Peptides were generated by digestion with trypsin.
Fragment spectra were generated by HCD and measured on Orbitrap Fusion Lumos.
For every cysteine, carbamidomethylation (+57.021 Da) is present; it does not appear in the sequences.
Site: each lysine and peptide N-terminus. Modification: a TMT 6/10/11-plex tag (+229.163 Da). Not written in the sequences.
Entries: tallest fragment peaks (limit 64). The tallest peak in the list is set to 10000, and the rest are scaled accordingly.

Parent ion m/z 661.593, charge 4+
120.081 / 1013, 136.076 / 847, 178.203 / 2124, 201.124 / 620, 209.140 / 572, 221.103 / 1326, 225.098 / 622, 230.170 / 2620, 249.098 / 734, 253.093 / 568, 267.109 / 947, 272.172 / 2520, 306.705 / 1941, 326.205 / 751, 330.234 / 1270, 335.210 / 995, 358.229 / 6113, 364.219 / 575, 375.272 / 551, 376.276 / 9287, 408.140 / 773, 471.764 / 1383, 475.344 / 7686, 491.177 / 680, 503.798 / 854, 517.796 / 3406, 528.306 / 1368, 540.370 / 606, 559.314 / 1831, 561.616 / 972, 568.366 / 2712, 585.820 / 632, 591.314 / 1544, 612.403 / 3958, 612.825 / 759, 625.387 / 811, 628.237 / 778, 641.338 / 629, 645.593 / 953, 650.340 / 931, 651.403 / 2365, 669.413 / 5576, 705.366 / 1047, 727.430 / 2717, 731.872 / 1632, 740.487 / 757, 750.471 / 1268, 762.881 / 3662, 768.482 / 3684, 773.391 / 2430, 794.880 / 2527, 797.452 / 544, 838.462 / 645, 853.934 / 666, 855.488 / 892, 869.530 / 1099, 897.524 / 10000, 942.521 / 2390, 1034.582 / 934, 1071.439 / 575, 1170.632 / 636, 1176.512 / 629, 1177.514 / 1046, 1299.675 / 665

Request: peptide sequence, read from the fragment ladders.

Precursor record: m/z 661.593 | charge 4+ | neutral mass 2642.343 Da.

y series, C-terminal end first, starting from the mass of water plus a proton (19.018):
y1 376.276: +357.258 = K(+229.16)
y2 475.344: +99.068 = V
y3 612.403: +137.059 = H
y4 727.430: +115.027 = D
y5 855.488: +128.058 = Q
y6 942.521: +87.033 = S
y8 1170.632: +228.111 = a mass that would fit D + L/I, or E + V, or M + P
y9 1299.675: +129.043 = E
Step from the last y ion to MH+: 1343.68 = residues left unassigned

The b ions, taken from the N-terminus, build up from a proton (1.007):
b1 358.229: +357.222 = Q with the terminal +229.16
b3 568.366: +210.137 = a mass that would fit L/I + P
b4 669.413: +101.047 = T
b5 768.482: +99.069 = V
b6 897.524: +129.042 = E
b7 1034.582: +137.058 = H

Between the cleavages of b 1034.582 and y 1299.675, by the precursor mass: 310.10 = a mass that would fit M(+15.99) + Y

These steps get as far as Q[210.137]TVEH[310.10]E[228.111]SQDHVK, leaving the gaps open.

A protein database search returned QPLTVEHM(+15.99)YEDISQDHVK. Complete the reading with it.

210.137 Da is PL, whose residues add up to 210.137.
310.10 Da is M(+15.99)Y, whose residues add up to 310.099.
228.111 Da is DI, whose residues add up to 228.111.
The peptide's calculated mass is 2642.342 Da.

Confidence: 0.99
Peak identities: 376.276 [y1 +K], 475.344 [y2 +V], 612.403 [y3 +H], 306.705 [y3++], 727.430 [y4 +D], 364.219 [y4++], 855.488 [y5 +Q], 942.521 [y6 +S], 471.764 [y6++], 528.306 [y7++ +I], 1170.632 [y8 +D], 585.820 [y8++], 1299.675 [y9 +E], 650.340 [y9++], 731.872 [y10++ +Y], 358.229 [b1 +Q], 568.366 [b3 +PL], 669.413 [b4 +T], 768.482 [b5 +V], 897.524 [b6 +E], 1034.582 [b7 +H], 517.796 [b7++], 591.314 [b8++ +M(+15.99)], 794.880 [b11++ +YED], 838.462 [y5-NH3], 641.338 [y9-H2O++], 651.403 [b4-H2O], 750.471 [b5-H2O], 330.234 [a1], 540.370 [a3], 740.487 [a5], 869.530 [a6], 645.593 [parent-CH4SO++++], 201.124 [internal TV], 225.098 [internal DH-CO], 249.098 [internal EH-H2O], 253.093 [internal DH], 267.109 [internal EH], 408.140 [internal YED], 136.076 [immonium Y], 230.170 [cleaved tag]